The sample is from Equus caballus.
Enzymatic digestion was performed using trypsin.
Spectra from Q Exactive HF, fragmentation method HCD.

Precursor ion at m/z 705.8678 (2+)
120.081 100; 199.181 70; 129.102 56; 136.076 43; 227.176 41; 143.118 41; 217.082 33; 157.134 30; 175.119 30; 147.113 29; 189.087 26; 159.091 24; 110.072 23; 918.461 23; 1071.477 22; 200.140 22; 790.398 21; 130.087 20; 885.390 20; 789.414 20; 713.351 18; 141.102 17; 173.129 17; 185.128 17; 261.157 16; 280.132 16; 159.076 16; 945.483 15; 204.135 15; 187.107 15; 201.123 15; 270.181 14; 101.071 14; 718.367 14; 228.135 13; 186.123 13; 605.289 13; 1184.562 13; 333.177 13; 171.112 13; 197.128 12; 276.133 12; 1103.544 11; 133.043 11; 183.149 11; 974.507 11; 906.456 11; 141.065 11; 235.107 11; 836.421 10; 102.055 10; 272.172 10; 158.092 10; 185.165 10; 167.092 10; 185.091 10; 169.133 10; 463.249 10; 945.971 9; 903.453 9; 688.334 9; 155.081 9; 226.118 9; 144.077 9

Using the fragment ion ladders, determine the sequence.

For the precursor at m/z 705.8678 in charge state 2+, the neutral mass is 1409.721 Da.

The y series goes from the C-terminus, and its starting value is water plus a proton (19.018):
y1 147.113: +128.095 = K
y2 261.157: +114.044 = N
y4 463.249: +202.092 = maybe A + M, or T + T; order not shown
y6 713.351: +250.102 = maybe S + Y; order not shown
y7 885.390: +172.039 = D(+57.02)
y8 1071.477: +186.087 = W
y9 1184.562: +113.085 = L/I
What remains between the final y ion and the whole peptide (MH+)? 226.17 = tentatively L/I + L/I

Together the steps give {226.17}LWD[Carbamidomethyl]{250.102}{202.092}NK, with each open stretch written as its mass. Each L may be isoleucine.

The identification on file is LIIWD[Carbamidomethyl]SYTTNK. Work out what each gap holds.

LI weighs 226.168, for the gap of 226.17.
SY weighs 250.095, for the gap of 250.102.
TT weighs 202.095, for the gap of 202.092.
The peptide's calculated mass is 1409.719 Da.

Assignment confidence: 90%
Matched peaks:
129.10 → y1-18
130.09 → y1-17
136.08 → immonium Y
147.11 → y1
159.09 → immonium W
199.18 → a2
227.18 → b2
261.16 → y2
463.25 → y4
713.35 → y6
885.39 → y7
1071.48 → y8
1184.56 → y9